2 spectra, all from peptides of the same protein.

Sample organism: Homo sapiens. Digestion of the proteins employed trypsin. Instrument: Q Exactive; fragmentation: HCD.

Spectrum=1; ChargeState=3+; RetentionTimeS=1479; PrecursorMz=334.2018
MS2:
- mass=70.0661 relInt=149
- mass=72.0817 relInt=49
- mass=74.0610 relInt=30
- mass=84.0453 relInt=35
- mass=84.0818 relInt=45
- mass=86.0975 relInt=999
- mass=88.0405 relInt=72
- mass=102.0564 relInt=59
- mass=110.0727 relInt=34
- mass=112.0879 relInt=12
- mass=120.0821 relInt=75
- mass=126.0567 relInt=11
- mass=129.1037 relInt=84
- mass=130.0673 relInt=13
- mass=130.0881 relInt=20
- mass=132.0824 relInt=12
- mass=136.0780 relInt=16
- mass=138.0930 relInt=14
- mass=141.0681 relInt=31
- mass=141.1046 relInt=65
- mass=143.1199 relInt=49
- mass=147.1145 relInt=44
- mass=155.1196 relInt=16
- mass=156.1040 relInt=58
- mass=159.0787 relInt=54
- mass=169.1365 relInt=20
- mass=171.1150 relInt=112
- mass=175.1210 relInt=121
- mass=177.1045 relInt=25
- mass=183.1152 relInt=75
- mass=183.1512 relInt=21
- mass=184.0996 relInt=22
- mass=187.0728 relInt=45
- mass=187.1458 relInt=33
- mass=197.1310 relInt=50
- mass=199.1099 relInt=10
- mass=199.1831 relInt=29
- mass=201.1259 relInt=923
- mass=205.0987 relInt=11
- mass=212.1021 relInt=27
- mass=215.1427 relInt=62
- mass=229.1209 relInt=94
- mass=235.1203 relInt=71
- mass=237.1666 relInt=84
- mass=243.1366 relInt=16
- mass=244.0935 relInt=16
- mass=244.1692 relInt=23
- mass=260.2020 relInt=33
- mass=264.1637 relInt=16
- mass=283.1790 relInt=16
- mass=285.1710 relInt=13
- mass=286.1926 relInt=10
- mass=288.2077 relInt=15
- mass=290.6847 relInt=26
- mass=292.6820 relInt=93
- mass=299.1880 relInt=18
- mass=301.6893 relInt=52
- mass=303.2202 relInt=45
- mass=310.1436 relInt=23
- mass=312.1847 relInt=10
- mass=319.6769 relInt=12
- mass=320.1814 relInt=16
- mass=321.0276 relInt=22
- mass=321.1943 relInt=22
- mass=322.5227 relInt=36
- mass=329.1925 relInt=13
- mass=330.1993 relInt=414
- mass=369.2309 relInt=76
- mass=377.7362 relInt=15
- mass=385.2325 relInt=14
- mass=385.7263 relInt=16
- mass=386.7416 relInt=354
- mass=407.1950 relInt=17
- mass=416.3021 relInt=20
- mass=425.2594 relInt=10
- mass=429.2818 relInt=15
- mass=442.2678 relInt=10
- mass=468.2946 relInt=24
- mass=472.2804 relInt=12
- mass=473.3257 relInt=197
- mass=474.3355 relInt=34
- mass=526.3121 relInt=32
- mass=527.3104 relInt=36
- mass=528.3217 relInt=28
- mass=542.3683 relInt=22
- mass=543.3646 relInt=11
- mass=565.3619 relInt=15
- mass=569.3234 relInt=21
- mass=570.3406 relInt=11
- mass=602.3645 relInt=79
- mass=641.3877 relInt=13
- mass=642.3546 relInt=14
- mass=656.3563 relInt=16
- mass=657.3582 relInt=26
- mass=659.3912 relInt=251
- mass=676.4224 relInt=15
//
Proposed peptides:
  DLLGEGLKR, 99%
Ions assigned: 175.1210 y1, 303.2202 y2, 416.3021 y3, 473.3257 y4, 237.1666 y4^2+, 602.3645 y5, 301.6893 y5^2+, 659.3912 y6, 330.1993 y6^2+, 386.7416 y7^2+, 229.1209 b2, 286.1926 y2-NH3, 292.6820 y5-H2O^2+, 321.1943 y6-H2O^2+, 377.7362 y7-H2O^2+, 88.0405 a1, 201.1259 a2, 143.1199 internal LG-CO, 159.0787 internal GE-CO, 171.1150 internal LG, 187.0728 internal GE, 244.0935 internal GEG, 84.0453 Imm-E-H2O, 84.0818 Imm-K-NH3, 86.0975 Imm-L/I, 102.0564 Imm-E, 112.0879 Imm-R-NH3

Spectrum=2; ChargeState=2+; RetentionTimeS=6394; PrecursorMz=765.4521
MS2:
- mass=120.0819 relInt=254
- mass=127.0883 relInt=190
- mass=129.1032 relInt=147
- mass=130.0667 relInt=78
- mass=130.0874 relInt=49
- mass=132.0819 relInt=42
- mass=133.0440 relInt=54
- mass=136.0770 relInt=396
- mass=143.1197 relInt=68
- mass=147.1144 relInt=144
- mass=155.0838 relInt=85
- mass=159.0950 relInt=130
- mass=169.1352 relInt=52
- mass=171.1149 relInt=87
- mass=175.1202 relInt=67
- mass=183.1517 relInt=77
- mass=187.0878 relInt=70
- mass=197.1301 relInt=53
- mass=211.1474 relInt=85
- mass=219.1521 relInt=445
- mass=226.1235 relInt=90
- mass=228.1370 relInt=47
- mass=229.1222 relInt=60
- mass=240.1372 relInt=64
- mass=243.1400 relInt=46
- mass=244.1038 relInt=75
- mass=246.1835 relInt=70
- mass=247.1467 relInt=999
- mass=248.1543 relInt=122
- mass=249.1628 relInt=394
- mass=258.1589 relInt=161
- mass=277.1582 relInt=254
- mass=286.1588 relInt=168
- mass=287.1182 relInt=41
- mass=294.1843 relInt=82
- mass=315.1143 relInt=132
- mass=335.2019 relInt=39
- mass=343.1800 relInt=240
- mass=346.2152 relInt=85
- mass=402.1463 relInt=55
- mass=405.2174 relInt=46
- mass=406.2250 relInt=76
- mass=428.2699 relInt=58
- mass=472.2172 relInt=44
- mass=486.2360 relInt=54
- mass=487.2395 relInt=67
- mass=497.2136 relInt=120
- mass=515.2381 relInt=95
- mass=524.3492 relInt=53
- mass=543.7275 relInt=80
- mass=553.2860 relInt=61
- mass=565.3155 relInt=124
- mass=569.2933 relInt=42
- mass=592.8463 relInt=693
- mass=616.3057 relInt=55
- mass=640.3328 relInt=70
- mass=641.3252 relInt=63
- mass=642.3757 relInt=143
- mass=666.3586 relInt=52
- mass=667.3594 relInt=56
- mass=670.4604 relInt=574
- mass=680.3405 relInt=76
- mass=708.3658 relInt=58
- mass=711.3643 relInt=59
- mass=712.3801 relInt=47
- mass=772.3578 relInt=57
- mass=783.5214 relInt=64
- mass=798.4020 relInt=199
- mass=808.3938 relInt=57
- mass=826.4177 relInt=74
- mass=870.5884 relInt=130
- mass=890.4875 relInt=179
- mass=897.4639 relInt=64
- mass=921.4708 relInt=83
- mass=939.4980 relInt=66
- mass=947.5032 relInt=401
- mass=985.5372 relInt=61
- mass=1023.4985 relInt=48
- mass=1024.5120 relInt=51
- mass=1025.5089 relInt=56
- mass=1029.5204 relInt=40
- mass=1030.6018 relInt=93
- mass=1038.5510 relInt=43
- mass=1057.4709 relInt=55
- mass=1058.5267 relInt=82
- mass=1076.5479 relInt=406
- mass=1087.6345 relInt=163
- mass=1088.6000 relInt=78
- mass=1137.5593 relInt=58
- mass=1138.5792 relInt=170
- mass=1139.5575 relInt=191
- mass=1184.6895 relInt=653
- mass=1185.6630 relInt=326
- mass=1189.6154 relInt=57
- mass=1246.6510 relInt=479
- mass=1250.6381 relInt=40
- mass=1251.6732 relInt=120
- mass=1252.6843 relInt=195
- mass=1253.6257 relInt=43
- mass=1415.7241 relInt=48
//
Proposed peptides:
  VFVPGC(+57.02)SIPLTIVK, 99%
Ions assigned: 147.1144 y1, 246.1835 y2, 670.4604 y6, 783.5214 y7, 870.5884 y8, 1030.6018 y9, 1087.6345 y10, 1184.6895 y11, 592.8463 y11^2+, 642.3757 y12^2+, 247.1467 b2, 346.2152 b3, 129.1032 y1-H2O, 130.0874 y1-NH3, 939.4980 b9-H2O, 219.1521 a2, 315.1143 internal PGC(+57.02), 402.1463 internal PGC(+57.02)S, 524.3492 internal PLTIV, 120.0819 Imm-F, 133.0440 Imm-C(cam)

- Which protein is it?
  Arginine--tRNA ligase, cytoplasmic (RARS1, P54136).

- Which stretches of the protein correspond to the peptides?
  VFVPGCSIPLTIVK (364-377), DLLGEGLKR (464-472).

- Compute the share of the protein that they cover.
  The covered part amounts to 23 of 660 residues (3%).